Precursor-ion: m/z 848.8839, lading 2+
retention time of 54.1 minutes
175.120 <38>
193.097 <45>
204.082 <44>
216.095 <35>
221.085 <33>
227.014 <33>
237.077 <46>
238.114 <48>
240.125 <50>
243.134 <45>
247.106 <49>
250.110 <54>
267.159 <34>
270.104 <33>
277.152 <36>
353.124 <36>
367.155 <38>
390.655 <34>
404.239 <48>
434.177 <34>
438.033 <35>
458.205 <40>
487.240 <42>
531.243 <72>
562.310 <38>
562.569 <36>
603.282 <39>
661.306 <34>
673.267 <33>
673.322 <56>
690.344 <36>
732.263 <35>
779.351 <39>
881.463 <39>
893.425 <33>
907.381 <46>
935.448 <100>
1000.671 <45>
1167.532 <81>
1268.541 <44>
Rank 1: GYFYGSSYVAAPDGSR (45%)
Peak identities: 935.448 [y9+], 531.243 [y5+], 673.322 [y7+], 193.097 [a2+], 175.120 [y1+]

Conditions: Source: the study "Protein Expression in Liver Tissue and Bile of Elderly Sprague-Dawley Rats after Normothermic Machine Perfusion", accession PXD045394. Source species: Rattus norvegicus. The sample: strain: Sprague-Dawley; material: liver tissue. Cleaved with trypsin. The mass spectrometer used for acquisition was impact II.